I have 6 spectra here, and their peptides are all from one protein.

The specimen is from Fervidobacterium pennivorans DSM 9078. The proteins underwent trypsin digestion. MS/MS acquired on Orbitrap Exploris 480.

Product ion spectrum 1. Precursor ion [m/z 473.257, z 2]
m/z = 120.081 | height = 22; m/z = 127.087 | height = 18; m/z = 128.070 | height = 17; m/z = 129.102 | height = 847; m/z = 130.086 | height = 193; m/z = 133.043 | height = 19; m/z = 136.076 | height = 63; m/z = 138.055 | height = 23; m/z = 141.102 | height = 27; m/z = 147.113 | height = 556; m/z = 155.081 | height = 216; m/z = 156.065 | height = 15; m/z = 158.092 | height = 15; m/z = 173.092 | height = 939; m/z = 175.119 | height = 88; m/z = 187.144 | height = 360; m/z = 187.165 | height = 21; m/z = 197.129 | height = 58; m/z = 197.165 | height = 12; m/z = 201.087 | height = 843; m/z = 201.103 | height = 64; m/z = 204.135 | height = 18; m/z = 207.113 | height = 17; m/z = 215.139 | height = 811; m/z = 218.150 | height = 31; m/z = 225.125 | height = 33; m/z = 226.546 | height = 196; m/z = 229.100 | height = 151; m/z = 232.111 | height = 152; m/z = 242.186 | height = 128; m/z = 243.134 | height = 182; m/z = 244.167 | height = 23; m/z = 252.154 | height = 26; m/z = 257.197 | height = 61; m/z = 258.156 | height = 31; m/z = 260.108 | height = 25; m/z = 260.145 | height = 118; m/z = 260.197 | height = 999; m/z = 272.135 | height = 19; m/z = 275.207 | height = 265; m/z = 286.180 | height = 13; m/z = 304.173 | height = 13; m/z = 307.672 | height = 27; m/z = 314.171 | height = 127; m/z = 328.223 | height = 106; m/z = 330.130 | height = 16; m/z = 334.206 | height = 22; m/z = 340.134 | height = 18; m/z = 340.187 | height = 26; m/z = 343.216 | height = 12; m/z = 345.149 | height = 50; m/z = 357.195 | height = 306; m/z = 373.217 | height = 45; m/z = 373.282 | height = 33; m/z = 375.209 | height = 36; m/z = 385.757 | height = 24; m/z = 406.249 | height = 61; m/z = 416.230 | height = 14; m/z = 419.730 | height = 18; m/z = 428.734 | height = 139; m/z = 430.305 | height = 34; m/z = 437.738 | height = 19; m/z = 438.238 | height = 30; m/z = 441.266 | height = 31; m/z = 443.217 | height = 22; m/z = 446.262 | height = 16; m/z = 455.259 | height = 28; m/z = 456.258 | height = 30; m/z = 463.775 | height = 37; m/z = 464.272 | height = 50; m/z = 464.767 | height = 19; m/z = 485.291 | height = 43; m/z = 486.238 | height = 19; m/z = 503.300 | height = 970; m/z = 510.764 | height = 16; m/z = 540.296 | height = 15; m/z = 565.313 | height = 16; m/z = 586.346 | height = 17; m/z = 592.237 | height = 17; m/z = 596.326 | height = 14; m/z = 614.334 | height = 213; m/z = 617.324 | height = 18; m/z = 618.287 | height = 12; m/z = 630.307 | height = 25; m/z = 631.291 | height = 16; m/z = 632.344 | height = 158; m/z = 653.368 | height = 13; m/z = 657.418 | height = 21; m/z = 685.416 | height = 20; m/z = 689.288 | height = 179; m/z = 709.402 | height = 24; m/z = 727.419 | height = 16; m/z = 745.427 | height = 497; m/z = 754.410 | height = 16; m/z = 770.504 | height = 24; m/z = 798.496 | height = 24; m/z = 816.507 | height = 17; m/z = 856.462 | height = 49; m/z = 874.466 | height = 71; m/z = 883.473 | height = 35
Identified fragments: [(129.102, "y1-H2O+"), (130.086, "y1-NH3+"), (147.113, "y1+"), (173.092, "a2+"), (201.087, "b2+"), (215.139, "internal-EL-CO"), (225.125, "internal-EL-H2O"), (229.100, "internal-PM"), (243.134, "internal-EL"), (252.154, "y4++"), (257.197, "y2-H2O+"), (275.207, "y2+"), (307.672, "y5-H2O++"), (314.171, "b3+"), (340.187, "internal-LEP"), (357.195, "internal-PMK"), (373.217, "y6++"), (406.249, "y3+"), (428.734, "y7-H2O++"), (437.738, "y7++"), (443.217, "b4+"), (485.291, "y4-H2O+"), (486.238, "internal-EPMK"), (503.300, "y4+"), (614.334, "y5-H2O+"), (632.344, "y5+"), (727.419, "y6-H2O+"), (745.427, "y6+"), (856.462, "y7-H2O+"), (874.466, "y7+")]
Likeliest peptide: AELEPMKK
Est. probability: 0.99

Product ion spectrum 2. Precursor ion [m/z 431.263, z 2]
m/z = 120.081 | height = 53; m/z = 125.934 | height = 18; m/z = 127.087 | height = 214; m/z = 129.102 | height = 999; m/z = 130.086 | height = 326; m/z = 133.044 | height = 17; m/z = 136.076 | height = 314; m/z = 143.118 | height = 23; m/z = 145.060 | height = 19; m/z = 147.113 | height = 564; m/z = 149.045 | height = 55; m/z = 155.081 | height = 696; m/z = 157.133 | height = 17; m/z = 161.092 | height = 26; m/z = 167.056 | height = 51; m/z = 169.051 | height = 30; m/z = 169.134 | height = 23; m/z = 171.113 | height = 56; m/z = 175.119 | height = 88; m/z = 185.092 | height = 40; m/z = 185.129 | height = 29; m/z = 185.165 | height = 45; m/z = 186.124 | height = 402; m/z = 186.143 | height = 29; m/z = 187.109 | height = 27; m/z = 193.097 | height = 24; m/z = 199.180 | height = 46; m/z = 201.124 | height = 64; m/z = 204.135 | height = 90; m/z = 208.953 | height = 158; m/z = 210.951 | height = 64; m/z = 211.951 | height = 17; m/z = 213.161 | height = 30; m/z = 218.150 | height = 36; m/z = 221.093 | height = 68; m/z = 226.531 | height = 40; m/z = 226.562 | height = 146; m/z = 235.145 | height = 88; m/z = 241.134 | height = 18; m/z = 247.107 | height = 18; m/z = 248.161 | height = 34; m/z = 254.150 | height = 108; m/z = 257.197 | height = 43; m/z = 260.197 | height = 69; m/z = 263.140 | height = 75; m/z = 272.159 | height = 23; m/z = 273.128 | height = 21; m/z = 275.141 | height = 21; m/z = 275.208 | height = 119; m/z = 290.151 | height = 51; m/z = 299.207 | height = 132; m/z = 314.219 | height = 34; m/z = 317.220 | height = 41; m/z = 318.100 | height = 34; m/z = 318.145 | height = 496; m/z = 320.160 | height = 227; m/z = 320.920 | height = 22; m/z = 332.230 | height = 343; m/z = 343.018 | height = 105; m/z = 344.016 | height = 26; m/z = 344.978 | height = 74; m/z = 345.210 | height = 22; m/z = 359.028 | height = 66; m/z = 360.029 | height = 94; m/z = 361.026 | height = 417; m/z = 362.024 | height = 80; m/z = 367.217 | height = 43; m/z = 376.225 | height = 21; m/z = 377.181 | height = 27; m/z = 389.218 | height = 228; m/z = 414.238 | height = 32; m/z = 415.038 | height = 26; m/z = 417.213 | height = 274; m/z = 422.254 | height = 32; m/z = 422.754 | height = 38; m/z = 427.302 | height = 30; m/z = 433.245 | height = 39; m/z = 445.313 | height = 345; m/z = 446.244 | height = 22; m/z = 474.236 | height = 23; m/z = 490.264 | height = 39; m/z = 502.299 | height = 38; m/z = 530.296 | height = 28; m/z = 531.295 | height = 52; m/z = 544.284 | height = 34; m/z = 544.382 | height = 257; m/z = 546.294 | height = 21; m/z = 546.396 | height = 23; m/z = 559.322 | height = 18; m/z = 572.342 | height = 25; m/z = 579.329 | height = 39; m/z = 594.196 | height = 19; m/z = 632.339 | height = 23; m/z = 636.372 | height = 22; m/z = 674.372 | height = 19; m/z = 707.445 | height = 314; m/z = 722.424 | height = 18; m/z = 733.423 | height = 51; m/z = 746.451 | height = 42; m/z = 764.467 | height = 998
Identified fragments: [(127.087, "a2+"), (129.102, "y1-H2O+"), (130.086, "y1-NH3+"), (136.076, "imm(Y)"), (143.118, "internal-IG-CO"), (147.113, "y1+"), (155.081, "b2+"), (171.113, "internal-IG"), (185.165, "internal-VI-CO"), (186.124, "internal-GK"), (193.097, "internal-GY-CO"), (213.161, "internal-VI"), (221.093, "internal-GY"), (235.145, "internal-YV-CO"), (257.197, "y2-H2O+"), (263.140, "internal-YV"), (275.208, "y2+"), (290.151, "a3+"), (299.207, "internal-IGK"), (314.219, "y3-H2O+"), (318.145, "b3+"), (320.160, "internal-GYV"), (332.230, "y3+"), (376.225, "internal-YVI"), (389.218, "a4+"), (417.213, "b4+"), (422.254, "precursor-H2O++"), (422.754, "precursor-NH3++"), (427.302, "y4-H2O+"), (433.245, "internal-GYVI"), (445.313, "y4+"), (502.299, "a5+"), (530.296, "b5+"), (544.382, "y5+"), (707.445, "y6+"), (764.467, "y7+")]
Likeliest peptide: PGYVIGKK
Est. probability: 0.99

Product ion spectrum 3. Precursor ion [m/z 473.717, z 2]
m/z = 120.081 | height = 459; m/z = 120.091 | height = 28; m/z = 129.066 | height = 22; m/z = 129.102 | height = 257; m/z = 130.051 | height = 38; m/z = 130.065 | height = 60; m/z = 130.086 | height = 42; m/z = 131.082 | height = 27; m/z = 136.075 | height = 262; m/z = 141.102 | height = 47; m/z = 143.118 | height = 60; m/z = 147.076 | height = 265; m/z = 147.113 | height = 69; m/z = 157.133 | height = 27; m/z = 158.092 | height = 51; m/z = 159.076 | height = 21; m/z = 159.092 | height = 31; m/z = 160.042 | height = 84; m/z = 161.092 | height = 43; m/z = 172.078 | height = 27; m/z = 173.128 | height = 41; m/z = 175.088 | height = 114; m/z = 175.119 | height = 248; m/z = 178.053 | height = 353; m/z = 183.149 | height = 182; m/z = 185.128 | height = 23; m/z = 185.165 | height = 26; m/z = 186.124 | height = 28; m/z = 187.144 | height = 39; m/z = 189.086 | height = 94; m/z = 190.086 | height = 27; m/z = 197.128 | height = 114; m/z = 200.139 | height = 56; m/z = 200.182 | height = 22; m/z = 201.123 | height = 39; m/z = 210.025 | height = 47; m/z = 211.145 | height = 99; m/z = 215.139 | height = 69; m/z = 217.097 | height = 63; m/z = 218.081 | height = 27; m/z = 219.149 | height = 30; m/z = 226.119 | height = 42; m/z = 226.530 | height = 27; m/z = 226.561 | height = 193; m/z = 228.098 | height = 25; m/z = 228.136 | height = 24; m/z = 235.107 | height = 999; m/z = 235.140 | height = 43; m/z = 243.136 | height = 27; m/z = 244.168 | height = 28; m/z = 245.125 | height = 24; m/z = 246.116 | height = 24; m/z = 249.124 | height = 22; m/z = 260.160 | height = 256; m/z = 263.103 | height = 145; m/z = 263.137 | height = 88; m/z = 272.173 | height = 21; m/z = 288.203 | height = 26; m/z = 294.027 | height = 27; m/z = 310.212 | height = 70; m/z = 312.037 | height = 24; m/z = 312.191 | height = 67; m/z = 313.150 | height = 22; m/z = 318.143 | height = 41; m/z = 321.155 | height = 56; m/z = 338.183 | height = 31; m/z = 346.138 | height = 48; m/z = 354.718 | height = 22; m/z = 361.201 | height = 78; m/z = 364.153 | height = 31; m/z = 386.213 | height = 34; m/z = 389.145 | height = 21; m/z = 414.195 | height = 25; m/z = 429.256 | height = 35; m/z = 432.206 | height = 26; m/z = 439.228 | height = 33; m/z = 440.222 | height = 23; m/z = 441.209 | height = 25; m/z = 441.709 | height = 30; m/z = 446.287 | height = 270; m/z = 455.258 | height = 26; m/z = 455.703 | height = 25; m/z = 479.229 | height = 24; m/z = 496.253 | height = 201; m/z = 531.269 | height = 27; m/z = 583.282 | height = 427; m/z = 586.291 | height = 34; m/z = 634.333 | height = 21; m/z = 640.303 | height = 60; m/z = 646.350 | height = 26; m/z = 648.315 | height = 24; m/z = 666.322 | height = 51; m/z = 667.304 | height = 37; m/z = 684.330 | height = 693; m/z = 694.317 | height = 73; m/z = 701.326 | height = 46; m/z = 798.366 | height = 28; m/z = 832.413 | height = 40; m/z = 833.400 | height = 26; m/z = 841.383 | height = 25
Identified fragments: [(120.081, "imm(F)"), (131.082, "internal-GT-CO"), (136.075, "imm(Y)"), (158.092, "y1-NH3+"), (159.076, "internal-GT"), (161.092, "internal-TS-CO"), (175.119, "y1+"), (189.086, "internal-TS"), (235.107, "a2+"), (249.124, "internal-FT"), (263.103, "b2+"), (321.155, "y2-NH3+"), (338.183, "y2+"), (346.138, "b3-H2O+"), (364.153, "b3+"), (439.228, "y3+"), (479.229, "y4-NH3+"), (496.253, "y4+"), (583.282, "y5+"), (666.322, "y6-H2O+"), (667.304, "y6-NH3+"), (684.330, "y6+")]
Likeliest peptide: DFTSGTYR
Est. probability: 0.99

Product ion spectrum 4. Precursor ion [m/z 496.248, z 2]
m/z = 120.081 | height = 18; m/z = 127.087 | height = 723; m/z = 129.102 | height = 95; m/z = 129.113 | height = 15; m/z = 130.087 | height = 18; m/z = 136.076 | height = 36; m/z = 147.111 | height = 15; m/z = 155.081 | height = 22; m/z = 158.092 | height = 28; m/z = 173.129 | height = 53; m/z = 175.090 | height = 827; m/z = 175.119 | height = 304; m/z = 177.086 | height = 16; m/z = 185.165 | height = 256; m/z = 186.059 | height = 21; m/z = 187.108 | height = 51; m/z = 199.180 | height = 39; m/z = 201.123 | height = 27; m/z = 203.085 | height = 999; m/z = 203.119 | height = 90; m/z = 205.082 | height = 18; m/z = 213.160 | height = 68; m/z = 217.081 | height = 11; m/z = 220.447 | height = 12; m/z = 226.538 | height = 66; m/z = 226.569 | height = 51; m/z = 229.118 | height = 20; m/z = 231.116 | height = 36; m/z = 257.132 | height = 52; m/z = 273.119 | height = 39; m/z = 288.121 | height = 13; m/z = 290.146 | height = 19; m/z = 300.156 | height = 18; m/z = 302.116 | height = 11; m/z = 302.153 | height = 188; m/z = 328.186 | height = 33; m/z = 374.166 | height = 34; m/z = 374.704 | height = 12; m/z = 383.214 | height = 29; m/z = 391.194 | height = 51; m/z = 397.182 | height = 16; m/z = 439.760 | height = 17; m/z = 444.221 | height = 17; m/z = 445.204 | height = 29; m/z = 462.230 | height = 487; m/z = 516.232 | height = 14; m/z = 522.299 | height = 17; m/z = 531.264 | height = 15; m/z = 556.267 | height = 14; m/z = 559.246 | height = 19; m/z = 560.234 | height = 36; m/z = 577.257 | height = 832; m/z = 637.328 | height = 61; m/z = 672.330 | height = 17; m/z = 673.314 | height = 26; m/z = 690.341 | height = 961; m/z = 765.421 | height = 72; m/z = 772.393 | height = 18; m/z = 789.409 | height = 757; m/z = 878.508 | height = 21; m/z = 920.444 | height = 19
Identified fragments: [(129.113, "imm(R)"), (158.092, "y1-NH3+"), (175.090, "a2+"), (175.119, "y1+"), (185.165, "internal-VI-CO"), (201.123, "internal-ID-CO"), (203.085, "b2+"), (203.119, "internal-MV-CO"), (213.160, "internal-VI"), (217.081, "internal-TD"), (229.118, "internal-ID"), (231.116, "internal-MV"), (273.119, "y2-NH3+"), (288.121, "internal-DAT"), (290.146, "y2+"), (300.156, "internal-IDA"), (302.153, "b3+"), (328.186, "internal-VID"), (374.166, "y3-NH3+"), (391.194, "y3+"), (444.221, "y4-H2O+"), (445.204, "y4-NH3+"), (462.230, "y4+"), (559.246, "y5-H2O+"), (560.234, "y5-NH3+"), (577.257, "y5+"), (672.330, "y6-H2O+"), (673.314, "y6-NH3+"), (690.341, "y6+"), (789.409, "y7+"), (920.444, "y8+")]
Likeliest peptide: AMVIDATDR
Est. probability: 0.99

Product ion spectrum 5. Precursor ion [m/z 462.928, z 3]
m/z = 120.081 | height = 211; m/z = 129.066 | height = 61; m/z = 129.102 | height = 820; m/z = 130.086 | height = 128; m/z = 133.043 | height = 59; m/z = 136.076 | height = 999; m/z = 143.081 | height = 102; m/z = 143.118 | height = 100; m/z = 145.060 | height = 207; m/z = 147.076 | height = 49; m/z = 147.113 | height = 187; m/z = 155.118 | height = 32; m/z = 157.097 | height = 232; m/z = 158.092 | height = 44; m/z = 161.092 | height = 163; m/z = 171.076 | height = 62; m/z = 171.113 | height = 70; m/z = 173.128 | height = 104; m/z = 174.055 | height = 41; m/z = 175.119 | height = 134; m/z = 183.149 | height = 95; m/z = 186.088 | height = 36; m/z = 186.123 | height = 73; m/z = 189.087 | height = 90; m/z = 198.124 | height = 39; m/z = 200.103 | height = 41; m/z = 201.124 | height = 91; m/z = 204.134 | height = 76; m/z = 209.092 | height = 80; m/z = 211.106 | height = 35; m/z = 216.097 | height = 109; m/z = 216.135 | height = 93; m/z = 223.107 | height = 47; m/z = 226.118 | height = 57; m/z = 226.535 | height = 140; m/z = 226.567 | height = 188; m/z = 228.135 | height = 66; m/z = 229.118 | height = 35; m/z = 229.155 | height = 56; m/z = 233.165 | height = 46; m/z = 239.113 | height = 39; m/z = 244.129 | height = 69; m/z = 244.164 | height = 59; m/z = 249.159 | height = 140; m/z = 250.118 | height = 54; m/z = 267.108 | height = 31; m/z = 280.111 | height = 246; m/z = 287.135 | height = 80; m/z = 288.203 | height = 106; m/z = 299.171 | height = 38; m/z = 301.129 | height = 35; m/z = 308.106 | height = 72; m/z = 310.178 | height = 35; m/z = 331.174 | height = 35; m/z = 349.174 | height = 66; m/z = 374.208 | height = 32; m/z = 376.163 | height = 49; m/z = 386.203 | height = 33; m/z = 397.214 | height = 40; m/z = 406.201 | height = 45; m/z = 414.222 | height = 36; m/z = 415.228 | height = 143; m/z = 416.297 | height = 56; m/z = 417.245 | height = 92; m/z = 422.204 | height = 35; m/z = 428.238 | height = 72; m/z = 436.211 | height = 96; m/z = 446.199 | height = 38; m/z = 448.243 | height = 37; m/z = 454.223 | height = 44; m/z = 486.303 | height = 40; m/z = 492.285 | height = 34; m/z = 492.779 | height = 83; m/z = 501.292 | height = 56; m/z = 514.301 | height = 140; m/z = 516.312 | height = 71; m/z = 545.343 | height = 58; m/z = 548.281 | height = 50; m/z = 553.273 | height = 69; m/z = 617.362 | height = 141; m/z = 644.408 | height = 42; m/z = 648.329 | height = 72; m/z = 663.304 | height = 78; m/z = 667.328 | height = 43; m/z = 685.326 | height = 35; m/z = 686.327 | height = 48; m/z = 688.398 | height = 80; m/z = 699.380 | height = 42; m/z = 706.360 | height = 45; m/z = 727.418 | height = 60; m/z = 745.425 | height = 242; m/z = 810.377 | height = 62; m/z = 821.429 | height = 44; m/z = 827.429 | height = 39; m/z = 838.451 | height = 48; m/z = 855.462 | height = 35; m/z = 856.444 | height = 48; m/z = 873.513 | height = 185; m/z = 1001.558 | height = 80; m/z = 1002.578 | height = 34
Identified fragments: [(158.092, "y1-NH3+"), (175.119, "y1+"), (198.124, "b2-H2O+"), (216.135, "b2+"), (288.203, "y2+"), (397.214, "b5-H2O+"), (415.228, "b5+"), (417.245, "y3+"), (428.238, "y8-H2O++"), (486.303, "a6+"), (514.301, "b6+"), (516.312, "y4+"), (617.362, "y5+"), (688.398, "y6+"), (699.380, "b8+"), (727.418, "y7-H2O+"), (745.425, "y7+"), (855.462, "y8-H2O+"), (856.444, "y8-NH3+")]
Likeliest peptide: KSGAAVQGATVELR
Est. probability: 0.99

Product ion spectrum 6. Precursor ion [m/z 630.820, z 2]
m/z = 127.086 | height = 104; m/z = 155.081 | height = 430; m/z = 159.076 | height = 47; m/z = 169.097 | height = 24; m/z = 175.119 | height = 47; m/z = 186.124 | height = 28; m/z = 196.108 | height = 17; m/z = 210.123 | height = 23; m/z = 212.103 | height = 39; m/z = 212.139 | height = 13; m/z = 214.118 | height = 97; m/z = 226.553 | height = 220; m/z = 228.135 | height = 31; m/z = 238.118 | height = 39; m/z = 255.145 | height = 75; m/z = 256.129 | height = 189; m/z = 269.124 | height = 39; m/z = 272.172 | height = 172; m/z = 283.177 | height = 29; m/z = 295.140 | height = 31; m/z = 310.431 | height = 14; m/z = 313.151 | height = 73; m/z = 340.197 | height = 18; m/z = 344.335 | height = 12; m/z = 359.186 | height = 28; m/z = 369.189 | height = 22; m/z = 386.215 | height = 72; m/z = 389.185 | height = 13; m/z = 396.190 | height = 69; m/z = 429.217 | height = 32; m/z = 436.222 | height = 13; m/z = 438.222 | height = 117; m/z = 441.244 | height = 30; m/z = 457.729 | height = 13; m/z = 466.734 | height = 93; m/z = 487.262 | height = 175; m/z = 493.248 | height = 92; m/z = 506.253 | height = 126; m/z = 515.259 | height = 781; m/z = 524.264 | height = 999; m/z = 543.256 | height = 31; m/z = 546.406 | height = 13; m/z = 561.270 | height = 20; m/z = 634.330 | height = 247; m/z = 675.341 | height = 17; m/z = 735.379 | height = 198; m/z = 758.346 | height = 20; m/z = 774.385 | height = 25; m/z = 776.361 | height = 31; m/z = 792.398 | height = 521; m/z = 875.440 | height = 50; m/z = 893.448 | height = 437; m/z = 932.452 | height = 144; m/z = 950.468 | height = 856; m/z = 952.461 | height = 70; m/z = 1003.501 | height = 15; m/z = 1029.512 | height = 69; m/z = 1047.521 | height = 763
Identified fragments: [(127.086, "internal-PG-CO"), (155.081, "internal-PG"), (159.076, "internal-GT"), (175.119, "y1+"), (186.124, "a3+"), (196.108, "b3-H2O+"), (212.103, "internal-NP"), (214.118, "b3+"), (238.118, "internal-PGT-H2O"), (255.145, "y2-NH3+"), (256.129, "internal-PGT"), (272.172, "y2+"), (295.140, "internal-TNP-H2O"), (313.151, "internal-TNP"), (359.186, "y6-H2O++"), (369.189, "y3-NH3+"), (386.215, "y3+"), (438.222, "y8-H2O++"), (466.734, "y9-H2O++"), (487.262, "y4+"), (515.259, "y10-H2O++"), (524.264, "y10++"), (561.270, "internal-PGTGTF"), (634.330, "y5+"), (735.379, "y6+"), (774.385, "b9+"), (792.398, "y7+"), (893.448, "y8+"), (932.452, "y9-H2O+"), (950.468, "y9+"), (1029.512, "y10-H2O+"), (1047.521, "y10+")]
Likeliest peptide: GGVPGTGTFTNPR
Est. probability: 0.99

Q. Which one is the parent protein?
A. Uncharacterized protein (Ferpe_1343, H9UD27).

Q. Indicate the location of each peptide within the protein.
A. PGYVIGKK (259-266), KSGAAVQGATVELR (317-330), GGVPGTGTFTNPR (451-463), AELEPMKK (609-616), DFTSGTYR (727-734), AMVIDATDR (764-772).

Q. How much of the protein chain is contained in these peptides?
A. 7% of the sequence (60 out of 804 residues).